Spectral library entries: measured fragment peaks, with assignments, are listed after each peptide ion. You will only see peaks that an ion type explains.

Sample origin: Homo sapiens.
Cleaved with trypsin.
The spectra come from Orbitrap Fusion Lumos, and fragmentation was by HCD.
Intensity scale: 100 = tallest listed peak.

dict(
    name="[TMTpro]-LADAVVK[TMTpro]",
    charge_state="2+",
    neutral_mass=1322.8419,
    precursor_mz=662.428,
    mz=np.array([305.214,390.303,418.298,451.319,489.335,550.388,604.362,649.456,653.421,675.398,720.493,774.467,835.520,873.535,906.557]),
    intensity=np.array([30,16,60,100,20,50,57,21,16,39,53,60,19,59,45]),
    annotation=["whole tag","a1","b1","y1","b2","y2","b3","y3","precursor-H2O^2","b4","y4","b5","y5","b6","y6"]
)
Confidence in the match: 0.99

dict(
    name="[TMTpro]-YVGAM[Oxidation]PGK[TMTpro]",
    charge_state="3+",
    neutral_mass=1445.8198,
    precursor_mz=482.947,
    mz=np.array([136.076,303.200,305.214,440.283,451.320,461.614,468.277,508.341,539.351,567.346,605.394,624.367,667.409,695.404,778.441,842.439]),
    intensity=np.array([4,33,10,5,61,14,19,37,2,14,97,73,13,100,7,9]),
    annotation=["Imm-Y","y3^2","whole tag","a1","y1","precursor-CH4SO^3","b1","y2","a2","b2","y3","b3","a4","b4","b5-CH4SO","b5"]
)
Confidence in the match: 0.99

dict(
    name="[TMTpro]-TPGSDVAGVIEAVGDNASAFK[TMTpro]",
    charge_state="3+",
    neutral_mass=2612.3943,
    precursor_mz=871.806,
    mz=np.array([120.081,155.081,243.134,305.214,406.261,451.319,581.361,598.388,669.425,756.457,762.394,861.464,914.491,932.498,941.535,989.519,1039.536,1056.562,1088.589,1113.584,1201.669,1212.655,1283.685,1330.718,1412.726]),
    intensity=np.array([13,7,13,20,30,100,7,41,20,38,25,12,16,17,10,38,7,9,37,34,10,6,8,10,6]),
    annotation=["Imm-F","internal PG","internal IE","whole tag","b1","y1","y2-NH3","y2","y3","y4","b5","b6","b7-H2O","b7","y6","b8","y7-NH3","y7","b9","y8","b10","y9","y10","b11","y11"]
)
Confidence in the match: 0.99

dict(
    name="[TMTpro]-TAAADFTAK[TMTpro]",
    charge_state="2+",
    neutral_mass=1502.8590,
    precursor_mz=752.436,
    mz=np.array([305.214,378.266,406.262,449.303,451.319,459.288,477.299,520.342,522.356,548.336,591.379,619.373,623.404,734.399,743.430,770.472,853.473,867.490,881.467,885.499,956.536,964.505,982.515,1025.556,1027.572,1035.542,1053.551,1098.609]),
    intensity=np.array([35,6,37,5,71,5,39,6,40,48,4,30,37,100,24,62,7,5,37,31,29,9,42,5,25,14,31,30]),
    annotation=["whole tag","a1","b1","a2","y1","b2-H2O","b2","a3","y2","b3","a4","b4","y3","b5","precursor-H2O^2","y4","a6","y5-H2O","b6","y5","y6","b7-H2O","b7","a8","y7","b8-H2O","b8","y8"]
)
Confidence in the match: 0.99